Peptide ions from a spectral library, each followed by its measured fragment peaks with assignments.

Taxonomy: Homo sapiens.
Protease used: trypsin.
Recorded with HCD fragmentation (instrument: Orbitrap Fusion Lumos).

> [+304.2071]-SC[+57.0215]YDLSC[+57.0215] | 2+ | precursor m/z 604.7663
m/z 116.017 (I=3)
m/z 136.076 (I=13) <Y immonium>
m/z 162.022 (I=11)
m/z 178.403 (I=2)
m/z 178.410 (I=9)
m/z 179.048 (I=59) <y1>
m/z 201.123 (I=3) <int(LS)>
m/z 202.017 (I=2)
m/z 219.043 (I=1)
m/z 230.170 (I=2)
m/z 231.043 (I=2)
m/z 233.180 (I=1)
m/z 248.070 (I=5) <y2-H2O>
m/z 266.081 (I=44) <y2>
m/z 267.637 (I=1)
m/z 276.065 (I=2)
m/z 279.098 (I=5) <int(YD)>
m/z 305.215 (I=3) <cleaved tag>
m/z 361.154 (I=1) <y3-H2O>
m/z 374.236 (I=1)
m/z 379.165 (I=1) <y3>
m/z 391.263 (I=1)
m/z 392.247 (I=9) <b1>
m/z 409.273 (I=1)
m/z 439.128 (I=2) <int(C[+57.0215]YD)>
m/z 451.320 (I=2)
m/z 461.268 (I=4)
m/z 506.741 (I=1)
m/z 524.283 (I=3) <a2>
m/z 534.267 (I=2) <b2-H2O>
m/z 552.278 (I=25) <b2>
m/z 624.814 (I=2)
m/z 687.346 (I=5) <a3>
m/z 715.341 (I=8) <b3>
m/z 732.368 (I=1)
m/z 758.383 (I=2)
m/z 812.356 (I=1) <b4-H2O>
m/z 825.945 (I=2)
m/z 826.445 (I=3)
m/z 828.451 (I=2)
m/z 828.953 (I=4)
m/z 829.367 (I=1)
m/z 830.367 (I=100) <b4>
m/z 915.456 (I=6) <a5>
m/z 943.451 (I=13) <b5>
m/z 1002.488 (I=3) <a6>
m/z 1012.472 (I=4) <b6-H2O>
m/z 1030.483 (I=6) <b6>
Certainty: 0.99

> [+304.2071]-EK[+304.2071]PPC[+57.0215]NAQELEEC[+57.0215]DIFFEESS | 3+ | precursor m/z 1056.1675
m/z 120.081 (I=21) <F immonium>
m/z 178.407 (I=100)
m/z 178.414 (I=6)
m/z 193.082 (I=4) <y2>
m/z 201.123 (I=2)
m/z 230.170 (I=3)
m/z 231.097 (I=3)
m/z 241.082 (I=6)
m/z 249.123 (I=5)
m/z 259.092 (I=8)
m/z 267.149 (I=11)
m/z 268.093 (I=4)
m/z 276.065 (I=4)
m/z 277.118 (I=11)
m/z 286.103 (I=5)
m/z 295.144 (I=6)
m/z 297.156 (I=3)
m/z 328.114 (I=3) <int(EES-H2O)>
m/z 346.124 (I=3) <int(EES)>
m/z 405.107 (I=4) <int(EC[+57.0215]D)>
m/z 406.161 (I=6) <int(FEE)>
m/z 415.146 (I=2)
m/z 424.187 (I=5) <int(FFE)>
m/z 433.784 (I=7) <b2(2+)>
m/z 434.258 (I=6) <b1>
m/z 554.965 (I=3)
m/z 555.298 (I=4)
m/z 610.852 (I=3) <b5(2+)>
m/z 611.354 (I=4) <b5(2+) iso1>
m/z 650.799 (I=2)
m/z 667.872 (I=4) <b6(2+)>
m/z 668.373 (I=5) <b6(2+) iso1>
m/z 703.392 (I=7) <b7(2+)>
m/z 703.894 (I=10) <b7(2+) iso1>
m/z 754.425 (I=3)
m/z 767.421 (I=13) <b8(2+)>
m/z 767.923 (I=15) <b8(2+) iso1>
m/z 817.948 (I=2)
m/z 831.944 (I=22) <b9(2+)>
m/z 832.444 (I=25) <b9(2+) iso1>
m/z 838.564 (I=3) <a2>
m/z 866.559 (I=16) <b2>
m/z 875.488 (I=2)
m/z 879.970 (I=3) <b10-NH3(2+)>
m/z 888.485 (I=9) <b10(2+)>
m/z 888.986 (I=14) <b10(2+) iso1>
m/z 935.422 (I=3)
m/z 953.006 (I=14) <b11(2+)>
m/z 953.507 (I=25) <b11(2+) iso1>
m/z 974.560 (I=3)
m/z 1017.527 (I=9) <b12(2+)>
m/z 1018.028 (I=22) <b12(2+) iso1>
m/z 1038.559 (I=3)
m/z 1098.543 (I=4)
m/z 1146.552 (I=7) <b14-NH3(2+)>
m/z 1155.056 (I=15) <b14(2+)>
m/z 1155.557 (I=44)
m/z 1198.101 (I=3)
m/z 1212.102 (I=6)
m/z 1285.633 (I=2)
m/z 1321.705 (I=2)
m/z 1443.554 (I=3)
m/z 1444.556 (I=4)
m/z 1821.762 (I=4)
Certainty: 0.99

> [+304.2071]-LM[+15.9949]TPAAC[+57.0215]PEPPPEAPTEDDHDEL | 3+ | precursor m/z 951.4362
m/z 110.071 (I=10) <H immonium>
m/z 178.404 (I=26)
m/z 178.410 (I=100)
m/z 195.113 (I=11) <int(PP)>
m/z 199.108 (I=17) <int(TP)>
m/z 227.102 (I=35) <int(PE)>
m/z 298.140 (I=11) <int(PEA)>
m/z 324.155 (I=17) <int(PEP)>
m/z 373.216 (I=14)
m/z 387.133 (I=20) <int(C[+57.0215]PE)>
m/z 395.193 (I=11) <int(PPEA)>
m/z 408.735 (I=10)
m/z 417.740 (I=17)
m/z 418.299 (I=22) <b1>
m/z 421.208 (I=10) <int(PEPP)>
m/z 451.320 (I=10)
m/z 453.259 (I=7)
m/z 492.245 (I=13) <int(PPPEA)>
m/z 501.336 (I=8) <b2-CH4SO>
m/z 513.230 (I=13) <y4>
m/z 552.369 (I=10)
m/z 565.335 (I=25) <b2>
m/z 602.385 (I=14) <b3-CH4SO>
m/z 602.742 (I=25)
m/z 622.356 (I=7)
m/z 648.371 (I=8) <b3-H2O>
m/z 651.268 (I=14)
m/z 666.382 (I=65) <b3>
m/z 667.263 (I=21)
m/z 684.284 (I=10) <y12(2+)>
m/z 684.785 (I=12) <y12(2+) iso1>
m/z 715.789 (I=14)
m/z 723.805 (I=7) <y13-H2O(2+)>
m/z 732.810 (I=52) <y13(2+)>
m/z 768.443 (I=16)
m/z 770.474 (I=11) <b5-CH4SO>
m/z 781.336 (I=38) <y14(2+)>
m/z 781.838 (I=42) <y14(2+) iso1>
m/z 810.290 (I=12)
m/z 834.472 (I=27) <b5>
m/z 836.432 (I=17)
m/z 837.363 (I=7)
m/z 841.511 (I=16) <b6-CH4SO>
m/z 877.515 (I=7) <a6>
m/z 905.509 (I=52) <b6>
m/z 934.415 (I=8)
m/z 974.533 (I=12)
m/z 1001.541 (I=14) <b7-CH4SO>
m/z 1022.511 (I=7)
m/z 1037.545 (I=14) <a7>
m/z 1049.441 (I=17)
m/z 1052.417 (I=10) <y9-H2O>
m/z 1065.539 (I=47) <b7>
m/z 1070.427 (I=46) <y9>
m/z 1107.423 (I=8)
m/z 1141.463 (I=18) <y10>
m/z 1227.637 (I=19) <b9-CH4SO>
m/z 1263.641 (I=7) <a9>
m/z 1291.634 (I=33) <b9>
m/z 1367.560 (I=42) <y12>
m/z 1464.612 (I=27) <y13>
m/z 1465.614 (I=32) <y13 iso1>
m/z 1561.664 (I=40) <y14>
m/z 1562.667 (I=48) <y14 iso1>
Certainty: 0.99